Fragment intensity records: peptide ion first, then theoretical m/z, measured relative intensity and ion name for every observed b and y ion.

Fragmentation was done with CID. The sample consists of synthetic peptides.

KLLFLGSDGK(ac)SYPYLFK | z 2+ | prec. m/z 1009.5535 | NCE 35
294.181|3 (y2)
355.270|5 (b3)
407.265|7 (y3)
502.339|10 (b4)
570.329|3 (y4)
615.423|22 (b5)
630.319|1 (y10++)
667.381|72 (y5)
672.444|7 (b6)
673.835|2 (y11++)
702.346|3 (y12++)
724.893|1 (b13++)
758.888|2 (y13++)
759.476|8 (b7)
806.424|2 (b14++)
830.445|23 (y6)
832.422|7 (y14++)
862.967|5 (b15++)
874.503|47 (b8)
888.964|6 (y15++)
917.477|33 (y7)
931.525|5 (b9)
936.501|8 (b16++)
945.506|4 (y16++)
1087.582|6 (y8)
1101.630|19 (b10)
1144.604|55 (y9)
1188.662|16 (b11)
1259.631|18 (y10)
1346.663|20 (y11)
1351.726|58 (b12)
1403.684|100 (y12)
1448.778|3 (b13)
1516.768|32 (y13)
1611.842|10 (b14)
1663.837|25 (y14)
1724.926|19 (b15)
1776.921|7 (y15)
1871.994|5 (b16)
1890.005|3 (y16)

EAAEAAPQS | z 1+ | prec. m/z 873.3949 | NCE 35
272.124|5 (b3)
331.161|100 (y3)
402.198|17 (y4)
472.204|4 (b5)
473.235|6 (y5)
543.241|84 (b6)
602.278|6 (y6)
640.294|3 (b7)
673.315|8 (y7)
768.352|33 (b8)

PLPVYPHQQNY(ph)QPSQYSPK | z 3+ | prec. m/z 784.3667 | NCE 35
709.352|2 (y6)
773.348|2 (b12++)
806.404|3 (y7)
891.386|5 (y14++)
972.917|7 (y15++)
1022.452|4 (y16++)
1070.978|100 (y17++)

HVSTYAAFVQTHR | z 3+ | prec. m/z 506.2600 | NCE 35
175.119|5 (y1)
207.116|2 (y3++)
213.111|3 (b4++)
237.135|14 (b2)
271.146|5 (y4++)
294.642|6 (b5++)
312.178|13 (y2)
320.680|15 (y5++)
324.167|2 (b3)
330.161|7 (b6++)
365.680|16 (b7++)
394.214|23 (y6++)
413.226|31 (y3)
425.214|7 (b4)
429.733|16 (y7++)
439.214|22 (b8++)
465.251|12 (y8++)
488.748|76 (b9++)
541.284|66 (y4)
546.783|7 (y9++)
552.777|11 (b10++)
588.278|14 (b5)
597.307|7 (y10++)
603.301|8 (b11++)
640.353|100 (y5)
659.315|27 (b6)
671.831|10 (b12++)
690.357|31 (y12++)
730.352|51 (b7)
787.421|16 (y6)
858.458|7 (y7)
877.420|25 (b8)
929.495|1 (y8)
976.489|4 (b9)

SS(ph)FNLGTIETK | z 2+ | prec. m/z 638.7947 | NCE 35
248.160|10 (y2)
255.038|1 (b2)
377.203|16 (y3)
402.106|8 (b3)
490.287|15 (y4)
511.779|6 (y9++)
516.149|8 (b4)
591.335|13 (y5)
595.279|2 (y10++)
629.233|100 (b5)
648.356|60 (y6)
686.255|1 (b6)
761.440|17 (y7)
787.302|3 (b7)
875.483|23 (y8)
900.386|4 (b8)
1022.552|3 (y9)
1029.429|10 (b9)
1130.477|3 (b10)